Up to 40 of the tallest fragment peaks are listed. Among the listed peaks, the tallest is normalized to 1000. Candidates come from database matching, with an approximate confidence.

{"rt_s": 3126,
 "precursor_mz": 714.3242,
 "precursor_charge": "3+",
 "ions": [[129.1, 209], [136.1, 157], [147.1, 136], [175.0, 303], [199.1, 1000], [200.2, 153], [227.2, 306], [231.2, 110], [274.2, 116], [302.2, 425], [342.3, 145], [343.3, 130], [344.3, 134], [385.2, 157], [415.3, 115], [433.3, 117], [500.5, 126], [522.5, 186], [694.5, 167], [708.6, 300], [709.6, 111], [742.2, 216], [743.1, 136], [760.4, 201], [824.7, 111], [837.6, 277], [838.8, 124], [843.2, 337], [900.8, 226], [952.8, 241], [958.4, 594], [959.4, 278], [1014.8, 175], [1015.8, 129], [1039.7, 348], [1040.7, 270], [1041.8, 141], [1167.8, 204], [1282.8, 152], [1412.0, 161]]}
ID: LLDDAMAEDKSDEWFAER
Reliability: firm, 99%
Modifications: none
Precursor error: +4.1 ppm
Bonds covered: 14 of 17
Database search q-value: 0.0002
Matched peaks: y_1 at 175.0, a_2 at 199.1, b_2 at 227.2, b_3 at 342.3, a_5 at 500.5, y_4 at 522.5, y_5 at 708.6, y_5 isotope at 709.6, y_12 2+ at 742.2, y_6 at 837.6, y_6 isotope at 838.8, y_14 2+ at 843.2, y_15 2+ at 900.8, y_7 at 952.8, y_16 2+ at 958.4, y_17 2+ at 1014.8, y_8 at 1039.7, y_8 isotope at 1040.7, y_9 at 1167.8, y_10 at 1282.8, y_11 at 1412.0

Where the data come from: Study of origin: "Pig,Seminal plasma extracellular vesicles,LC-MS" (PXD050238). Organism of origin: Sus scrofa domesticus. Proteolytic enzyme: trypsin. The measurements used Orbitrap Fusion as the mass spectrometer and HCD for fragmentation. The fragment scans are low resolution (about ±0.5 m/z).